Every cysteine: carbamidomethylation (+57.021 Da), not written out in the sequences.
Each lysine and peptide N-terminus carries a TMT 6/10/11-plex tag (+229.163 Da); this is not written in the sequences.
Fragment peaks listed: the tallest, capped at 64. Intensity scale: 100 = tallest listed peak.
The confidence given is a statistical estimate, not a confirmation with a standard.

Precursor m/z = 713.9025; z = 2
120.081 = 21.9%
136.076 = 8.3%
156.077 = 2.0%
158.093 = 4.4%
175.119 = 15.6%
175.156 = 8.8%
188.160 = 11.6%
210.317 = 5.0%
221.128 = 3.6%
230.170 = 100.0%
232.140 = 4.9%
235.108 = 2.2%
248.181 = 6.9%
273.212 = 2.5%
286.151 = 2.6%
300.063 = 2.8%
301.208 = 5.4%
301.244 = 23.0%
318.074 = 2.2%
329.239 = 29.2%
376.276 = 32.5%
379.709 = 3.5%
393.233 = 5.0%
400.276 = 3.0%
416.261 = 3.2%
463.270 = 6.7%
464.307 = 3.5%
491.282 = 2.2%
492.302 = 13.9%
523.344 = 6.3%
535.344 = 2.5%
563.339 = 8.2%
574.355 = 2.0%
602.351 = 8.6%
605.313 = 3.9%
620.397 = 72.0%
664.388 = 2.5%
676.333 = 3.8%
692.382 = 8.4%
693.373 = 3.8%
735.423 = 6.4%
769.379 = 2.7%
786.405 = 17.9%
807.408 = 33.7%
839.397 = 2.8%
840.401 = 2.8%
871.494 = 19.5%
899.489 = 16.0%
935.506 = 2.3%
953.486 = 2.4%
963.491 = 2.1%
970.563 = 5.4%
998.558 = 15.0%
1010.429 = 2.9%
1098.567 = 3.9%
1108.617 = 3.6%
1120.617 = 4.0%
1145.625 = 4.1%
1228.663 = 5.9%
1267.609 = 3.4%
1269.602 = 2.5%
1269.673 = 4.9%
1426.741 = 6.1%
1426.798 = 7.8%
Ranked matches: {"VYAEDPFK": "99%"}
Explained intensity: 61%; Precursor neutral mass: 1425.790 Da
Peak identities: 230.170 = intact tag | 620.397 = y3 | 807.408 = b5 | 376.276 = y1 | 329.239 = b1 | 301.244 = a1 | 120.081 = immonium F | 492.302 = b2 | 692.382 = b4 | 136.076 = immonium Y | 563.339 = b3 | 1426.798 = precursor | 735.423 = y4 | 523.344 = y2 | 1098.567 = y7 | 464.307 = a2 | 664.388 = a4 | 535.344 = a3 | 935.506 = y6 | 235.108 = int YA

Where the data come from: Recorded for this sample: organism: Eulimnogammarus verrucosus; material: whole body; mixed conditions: heat shock (24.6 °C, 24 h), control 6 °C before and after exposition, pooled reference. Protein cleavage by trypsin. The mass spectrometer used for acquisition was Q Exactive. Multiply charged fragments may be listed at their singly charged m/z, since the data were charge-deconvoluted.